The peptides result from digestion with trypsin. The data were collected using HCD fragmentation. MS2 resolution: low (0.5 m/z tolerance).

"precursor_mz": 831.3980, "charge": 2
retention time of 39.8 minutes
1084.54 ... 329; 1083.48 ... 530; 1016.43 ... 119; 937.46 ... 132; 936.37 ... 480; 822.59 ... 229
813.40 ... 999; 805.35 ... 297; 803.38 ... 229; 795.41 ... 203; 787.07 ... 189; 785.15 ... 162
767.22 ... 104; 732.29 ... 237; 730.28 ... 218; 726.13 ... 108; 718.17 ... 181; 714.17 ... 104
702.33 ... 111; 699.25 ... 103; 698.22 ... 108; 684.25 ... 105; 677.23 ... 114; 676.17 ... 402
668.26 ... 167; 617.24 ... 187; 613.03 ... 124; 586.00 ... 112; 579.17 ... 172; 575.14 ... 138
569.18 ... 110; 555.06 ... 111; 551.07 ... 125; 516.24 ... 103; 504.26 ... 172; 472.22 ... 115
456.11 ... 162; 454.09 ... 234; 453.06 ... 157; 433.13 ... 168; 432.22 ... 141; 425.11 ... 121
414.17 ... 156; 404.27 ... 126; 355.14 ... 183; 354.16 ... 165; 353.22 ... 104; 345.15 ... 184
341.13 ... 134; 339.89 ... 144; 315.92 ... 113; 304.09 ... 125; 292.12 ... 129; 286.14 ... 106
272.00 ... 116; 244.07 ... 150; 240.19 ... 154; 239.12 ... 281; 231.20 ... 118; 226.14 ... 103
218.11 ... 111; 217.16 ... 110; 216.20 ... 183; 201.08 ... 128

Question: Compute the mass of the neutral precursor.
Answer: Taking the proton mass 1.00728 off the m/z and then multiplying by 2 gives 1660.781 Da.

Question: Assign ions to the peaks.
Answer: 216.20 -> b2+, 286.14 -> y2-H2O+, 304.09 -> y2+, 345.15 -> b3+, 404.27 -> a4+, 414.17 -> b4-H2O+, 432.22 -> b4+, 504.26 -> y4+, 575.14 -> y5+, 579.17 -> b5+, 676.17 -> y6+, 677.23 -> y6+ iso1, 698.22 -> a6+, 805.35 -> y7+, 822.59 -> precursor-H2O++, 936.37 -> y8+, 937.46 -> y8+ iso1, 1083.48 -> y9+, 1084.54 -> y9+ iso1

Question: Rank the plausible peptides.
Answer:
  KSESFFMETASLER | near certain

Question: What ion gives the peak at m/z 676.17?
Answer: m/z 676.17 is identified as y6+, representing the last 6 residues (TASLER), charge 1+.

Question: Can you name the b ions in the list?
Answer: b2, b3, b4 and b5.